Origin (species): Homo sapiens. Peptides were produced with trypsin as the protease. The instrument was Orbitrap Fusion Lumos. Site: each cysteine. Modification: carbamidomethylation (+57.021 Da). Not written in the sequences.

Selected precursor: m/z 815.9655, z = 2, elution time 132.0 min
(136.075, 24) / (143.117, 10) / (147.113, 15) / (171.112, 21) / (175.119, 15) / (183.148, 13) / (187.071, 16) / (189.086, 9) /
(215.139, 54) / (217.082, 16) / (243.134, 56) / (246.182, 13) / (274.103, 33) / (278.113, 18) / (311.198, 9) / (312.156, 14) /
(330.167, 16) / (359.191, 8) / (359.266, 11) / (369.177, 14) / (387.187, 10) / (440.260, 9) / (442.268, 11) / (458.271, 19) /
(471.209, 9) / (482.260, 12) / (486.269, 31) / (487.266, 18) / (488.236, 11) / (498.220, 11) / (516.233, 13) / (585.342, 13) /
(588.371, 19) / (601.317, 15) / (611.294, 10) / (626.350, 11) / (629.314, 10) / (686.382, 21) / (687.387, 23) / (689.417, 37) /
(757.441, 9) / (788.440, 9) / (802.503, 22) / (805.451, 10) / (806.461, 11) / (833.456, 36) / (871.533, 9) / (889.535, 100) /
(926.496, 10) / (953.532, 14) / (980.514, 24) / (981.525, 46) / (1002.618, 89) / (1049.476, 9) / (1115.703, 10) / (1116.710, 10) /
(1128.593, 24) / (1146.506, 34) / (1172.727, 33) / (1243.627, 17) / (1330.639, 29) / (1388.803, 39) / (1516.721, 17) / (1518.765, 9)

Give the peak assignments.
147.11 -> y1; 246.18 -> y2; 359.27 -> y3; 588.37 -> y5; 689.42 -> y6; 802.50 -> y7; 889.54 -> y8; 1002.62 -> y9; 1115.70 -> y10; 1172.73 -> y11; 1388.80 -> y13; 243.13 -> b2; 330.17 -> b3; 516.23 -> b5; 629.31 -> b6; 871.53 -> y8-H2O; 312.16 -> b3-H2O; 498.22 -> b5-H2O; 215.14 -> a2; 488.24 -> a5; 601.32 -> a6; 143.12 -> int. GL-CO; 171.11 -> int. GL; 187.07 -> int. EG; 189.09 -> int. ES-CO; 217.08 -> int. ES; 274.10 -> int. SEG; 387.19 -> int. SEGL; 442.27 -> int. TQLV; 1116.71 -> y10 iso1

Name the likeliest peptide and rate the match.
IESEGLLSLTTQLVK
Estimated probability: 99%

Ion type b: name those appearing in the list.
b2, b3, b5 and b6.